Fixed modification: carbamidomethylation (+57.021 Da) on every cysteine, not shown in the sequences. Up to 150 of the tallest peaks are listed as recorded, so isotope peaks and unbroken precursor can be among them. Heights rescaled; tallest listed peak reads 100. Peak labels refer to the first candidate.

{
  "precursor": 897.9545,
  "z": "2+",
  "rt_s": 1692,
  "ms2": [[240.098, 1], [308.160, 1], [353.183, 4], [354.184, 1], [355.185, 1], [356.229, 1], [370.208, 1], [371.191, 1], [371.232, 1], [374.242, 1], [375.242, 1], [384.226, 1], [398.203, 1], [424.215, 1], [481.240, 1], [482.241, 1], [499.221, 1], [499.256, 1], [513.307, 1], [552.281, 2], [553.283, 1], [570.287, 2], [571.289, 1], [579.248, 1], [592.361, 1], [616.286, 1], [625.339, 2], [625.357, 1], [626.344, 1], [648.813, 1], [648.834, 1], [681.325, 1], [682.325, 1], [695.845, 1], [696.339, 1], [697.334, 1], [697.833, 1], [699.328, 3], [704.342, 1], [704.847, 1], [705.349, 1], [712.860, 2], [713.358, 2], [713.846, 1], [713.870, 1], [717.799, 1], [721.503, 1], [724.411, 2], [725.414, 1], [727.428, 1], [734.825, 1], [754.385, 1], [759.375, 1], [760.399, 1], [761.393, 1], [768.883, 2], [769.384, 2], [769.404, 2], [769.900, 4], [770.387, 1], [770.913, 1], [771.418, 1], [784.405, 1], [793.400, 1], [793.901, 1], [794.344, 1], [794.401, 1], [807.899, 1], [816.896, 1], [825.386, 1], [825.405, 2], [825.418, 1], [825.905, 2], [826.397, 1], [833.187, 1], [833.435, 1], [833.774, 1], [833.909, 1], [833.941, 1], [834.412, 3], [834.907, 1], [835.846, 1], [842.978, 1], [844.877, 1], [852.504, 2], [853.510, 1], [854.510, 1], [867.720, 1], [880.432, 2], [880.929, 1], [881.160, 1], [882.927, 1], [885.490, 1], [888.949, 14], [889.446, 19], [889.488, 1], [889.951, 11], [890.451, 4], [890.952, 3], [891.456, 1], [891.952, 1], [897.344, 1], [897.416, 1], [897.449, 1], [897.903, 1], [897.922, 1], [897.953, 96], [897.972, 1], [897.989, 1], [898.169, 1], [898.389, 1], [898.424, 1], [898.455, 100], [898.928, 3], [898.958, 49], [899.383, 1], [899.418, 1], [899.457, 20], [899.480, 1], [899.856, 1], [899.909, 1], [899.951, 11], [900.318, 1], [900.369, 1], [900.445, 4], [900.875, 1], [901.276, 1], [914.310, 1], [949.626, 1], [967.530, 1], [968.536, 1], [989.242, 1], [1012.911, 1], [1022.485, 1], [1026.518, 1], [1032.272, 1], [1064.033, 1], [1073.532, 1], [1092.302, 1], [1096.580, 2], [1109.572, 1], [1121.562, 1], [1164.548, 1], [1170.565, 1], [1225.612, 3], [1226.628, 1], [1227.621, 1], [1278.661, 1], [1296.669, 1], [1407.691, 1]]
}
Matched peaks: y3 at 374.242, y5 at 625.339, y6 at 724.411, y7 at 852.504, y8 at 967.530, y9 at 1096.580, y10 at 1225.612, y11 at 1296.669, y11^2 at 648.834, y12^2 at 712.860, y13^2 at 769.404, y14^2 at 833.435, b3 at 371.191, b4 at 499.256, b5 at 570.287, b6 at 699.328, b10 at 1170.565, y3-H2O at 356.229, y11-H2O at 1278.661, y12-NH3 at 1407.691, y12-NH3^2 at 704.342, y13-H2O^2 at 760.399, b2-H2O at 240.098, b3-H2O at 353.183, b4-H2O at 481.240, b5-H2O at 552.281, b6-H2O at 681.325, b13-NH3^2 at 759.375, parent-H2O^2 at 888.949, parent-NH3^2 at 889.446, parent^2 at 897.953, int(QLQ) at 370.208, b3-H2O 13C at 354.184, y3 13C at 375.242, b5-H2O 13C at 553.283, b5 13C at 571.289, y5 13C at 626.344, b6-H2O 13C at 682.325, y12-NH3^2 13C at 704.847, y12-NH3^2 13C2 at 705.349, y12^2 13C at 713.358, y6 13C at 725.414, y13^2 13C at 769.900, y14^2 13C at 833.941, y7 13C at 853.510, parent-NH3^2 13C at 889.951, parent-NH3^2 13C2 at 890.451, parent-NH3^2 13C3 at 890.952, y8 13C at 968.536
Call: EQLQAEEDKVNHINK
Confidence: possible
Also possible: EQLQAEEDKVNHLNK, possible
Measured neutral mass: 1793.894 Da

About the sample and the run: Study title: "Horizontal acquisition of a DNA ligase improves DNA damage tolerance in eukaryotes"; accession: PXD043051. Taxon: Adineta vaga. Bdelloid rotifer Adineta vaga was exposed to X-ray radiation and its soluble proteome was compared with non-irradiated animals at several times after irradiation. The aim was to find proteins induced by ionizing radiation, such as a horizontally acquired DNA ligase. Recorded for this sample: material: whole animal soluble protein extract. The enzyme used for digestion was trypsin. The instrument used was timsTOF Pro.